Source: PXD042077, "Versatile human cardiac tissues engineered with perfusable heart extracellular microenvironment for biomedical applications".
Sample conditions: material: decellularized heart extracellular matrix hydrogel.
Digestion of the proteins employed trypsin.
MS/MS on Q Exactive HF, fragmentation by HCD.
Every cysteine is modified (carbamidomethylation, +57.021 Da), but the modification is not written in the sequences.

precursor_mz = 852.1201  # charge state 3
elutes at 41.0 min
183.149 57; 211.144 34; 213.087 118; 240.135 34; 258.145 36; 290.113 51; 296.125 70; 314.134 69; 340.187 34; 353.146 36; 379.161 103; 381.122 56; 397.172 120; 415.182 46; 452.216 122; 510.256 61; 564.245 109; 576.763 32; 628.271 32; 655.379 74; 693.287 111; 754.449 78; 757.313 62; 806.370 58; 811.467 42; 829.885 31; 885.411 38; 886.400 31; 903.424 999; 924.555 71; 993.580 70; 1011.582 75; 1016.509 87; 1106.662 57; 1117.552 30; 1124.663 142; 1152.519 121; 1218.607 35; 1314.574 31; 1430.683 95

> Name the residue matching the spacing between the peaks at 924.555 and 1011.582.
Subtraction gives 87.027, which matches the residue mass of serine (S) (87.032).

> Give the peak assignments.
| m/z | ion |
|---|---|
| 211.144 | b2-NH3 |
| 213.087 | int(PD) |
| 258.145 | y2-H2O |
| 296.125 | int(PDT-H2O) |
| 314.134 | int(PDT) |
| 340.187 | int(PIE) |
| 415.182 | int(PDTT) |
| 452.216 | y7^2 |
| 564.245 | y4 |
| 628.271 | int(PIECQ) |
| 655.379 | b6 |
| 693.287 | y5 |
| 754.449 | b7 |
| 757.313 | int(PIECQE) |
| 806.370 | y6 |
| 811.467 | b8 |
| 885.411 | y7-H2O |
| 886.400 | y7-NH3 |
| 903.424 | y7 |
| 924.555 | b9 |
| 993.580 | b10-H2O |
| 1011.582 | b10 |
| 1016.509 | y8 |
| 1106.662 | b11-H2O |
| 1117.552 | y9 |
| 1124.663 | b11 |
| 1218.607 | y10 |
| 1430.683 | y12 |

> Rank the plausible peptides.
VKAENIVGLSLPDTTIPIECQEK
Confidence: confident, 99%

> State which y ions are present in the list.
y4, y5, y6, y7, y8, y9, y10 and y12.

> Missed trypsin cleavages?
Cleavage did not occur after K2; the total is 1.